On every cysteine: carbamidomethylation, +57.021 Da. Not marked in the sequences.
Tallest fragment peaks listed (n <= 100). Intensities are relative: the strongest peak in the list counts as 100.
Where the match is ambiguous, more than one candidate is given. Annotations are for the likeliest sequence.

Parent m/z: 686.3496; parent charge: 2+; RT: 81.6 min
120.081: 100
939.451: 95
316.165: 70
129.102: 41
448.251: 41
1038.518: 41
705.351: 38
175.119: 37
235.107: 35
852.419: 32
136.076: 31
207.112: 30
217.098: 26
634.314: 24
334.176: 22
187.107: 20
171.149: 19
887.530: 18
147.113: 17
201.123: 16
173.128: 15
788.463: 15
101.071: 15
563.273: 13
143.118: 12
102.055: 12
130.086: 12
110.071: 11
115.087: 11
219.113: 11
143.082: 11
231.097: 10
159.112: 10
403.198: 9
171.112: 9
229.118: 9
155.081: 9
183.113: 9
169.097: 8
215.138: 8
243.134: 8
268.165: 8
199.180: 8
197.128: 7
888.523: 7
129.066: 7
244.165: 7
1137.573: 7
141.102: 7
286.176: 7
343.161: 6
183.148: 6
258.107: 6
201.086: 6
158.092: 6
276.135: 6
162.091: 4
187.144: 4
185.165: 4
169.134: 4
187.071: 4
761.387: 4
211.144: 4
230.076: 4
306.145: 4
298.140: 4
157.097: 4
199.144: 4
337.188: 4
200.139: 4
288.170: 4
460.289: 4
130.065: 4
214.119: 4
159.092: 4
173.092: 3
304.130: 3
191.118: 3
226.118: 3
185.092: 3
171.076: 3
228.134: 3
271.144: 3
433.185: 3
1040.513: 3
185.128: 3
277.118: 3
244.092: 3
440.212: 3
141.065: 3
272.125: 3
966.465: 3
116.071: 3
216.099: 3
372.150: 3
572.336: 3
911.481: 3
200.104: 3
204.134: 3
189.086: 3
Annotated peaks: 175.119: y1; 448.251: y4; 563.273: y5; 634.314: y6; 705.351: y7; 852.419: y8; 939.451: y9; 1038.518: y10; 235.107: b2; 334.176: b3; 158.092: y1-NH3; 217.098: b2-H2O; 316.165: b3-H2O; 207.112: a2; 115.087: AA-CO internal; 143.082: AA internal; 155.081: AT-H2O internal; 159.112: SV-CO internal; 169.097: SV-H2O internal; 171.149: VV-CO internal; 173.092: AT internal; 187.071: AD internal; 187.107: SV internal; 191.118: FA-CO internal; 199.144: VV internal; 219.113: FA internal; 258.107: AAD internal; 268.165: SVV-H2O internal; 286.176: SVV internal; 306.145: SFA internal; 120.081: imm. F
Best match: FSVVSFAADATTR
Estimated confidence: 0.99
Modified residues: none
Calculated mass: 1370.6830 Da
Source protein: VWFA domain-containing protein (PANT1444_LOCUS8131, A0A7S0HIB3)
Location: 51-63
Organism: Phaeocystis antarctica
Measured neutral mass: 1370.685 Da
Order taken from the database: F1-S2, A10-T12

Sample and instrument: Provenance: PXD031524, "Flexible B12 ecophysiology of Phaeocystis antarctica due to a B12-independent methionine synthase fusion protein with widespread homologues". The sample analysed here came from Phaeocystis antarctica. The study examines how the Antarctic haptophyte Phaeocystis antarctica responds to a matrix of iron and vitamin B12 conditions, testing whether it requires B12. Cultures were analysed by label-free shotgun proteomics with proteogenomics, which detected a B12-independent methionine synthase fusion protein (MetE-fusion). The digesting enzyme was trypsin. Mass spectrometer: Q Exactive.